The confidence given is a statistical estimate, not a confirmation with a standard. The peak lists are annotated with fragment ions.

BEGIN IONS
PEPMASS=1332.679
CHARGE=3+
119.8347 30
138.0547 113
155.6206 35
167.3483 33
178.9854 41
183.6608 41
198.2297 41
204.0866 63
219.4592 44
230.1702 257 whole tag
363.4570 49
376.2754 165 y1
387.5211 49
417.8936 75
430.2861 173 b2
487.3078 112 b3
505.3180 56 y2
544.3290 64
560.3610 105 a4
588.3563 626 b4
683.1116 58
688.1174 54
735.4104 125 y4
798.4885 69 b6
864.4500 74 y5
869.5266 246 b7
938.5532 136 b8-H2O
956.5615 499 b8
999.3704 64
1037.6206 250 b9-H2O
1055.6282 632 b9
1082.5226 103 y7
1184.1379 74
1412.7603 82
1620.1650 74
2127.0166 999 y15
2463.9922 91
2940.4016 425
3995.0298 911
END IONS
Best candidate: [TMT6plex]-TVGTPIASVPGSTNTGTVPGSEK[TMT6plex]DSDSMETEEK[TMT6plex]
Conf.: 90%
Runners-up: none
Backbone bonds with an ion: 13 of 32
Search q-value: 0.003
Species: Homo sapiens
Order not fixed by the main ion series: T1-V2, P5-I6, P10-V18, P19-D26, S27-M28, T30-E31

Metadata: Species: Homo sapiens. The sample: strain: hiPSC-derived retinal pigment epithelium (from IMR-90 fibroblast iPSCs); material: cells. Proteolysis was carried out with trypsin. These spectra were measured on Q Exactive. Where isotope peaks gave a fragment's charge, it was converted to its singly charged m/z.